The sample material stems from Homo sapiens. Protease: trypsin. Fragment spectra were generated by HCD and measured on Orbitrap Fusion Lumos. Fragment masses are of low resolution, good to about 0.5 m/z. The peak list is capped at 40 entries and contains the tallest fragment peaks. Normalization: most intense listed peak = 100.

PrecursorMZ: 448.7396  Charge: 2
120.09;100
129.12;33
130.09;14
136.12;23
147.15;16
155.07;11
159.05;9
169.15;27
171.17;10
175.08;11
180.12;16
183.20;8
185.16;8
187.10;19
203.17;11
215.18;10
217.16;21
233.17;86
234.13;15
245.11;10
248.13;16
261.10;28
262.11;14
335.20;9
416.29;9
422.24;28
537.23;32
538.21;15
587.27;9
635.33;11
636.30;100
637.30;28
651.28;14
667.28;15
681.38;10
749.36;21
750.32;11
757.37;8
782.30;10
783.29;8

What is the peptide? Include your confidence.
FLVDSSTK, probability 99%

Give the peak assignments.
636.30,y6+
233.17,a2+
129.12,y1-H2O+
537.23,y5+
261.10,b2+
422.24,y4+
637.30,y6+ 13C
749.36,y7+
248.13,y2+
147.15,y1+
538.21,y5+ 13C
335.20,y3+

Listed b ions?
b2.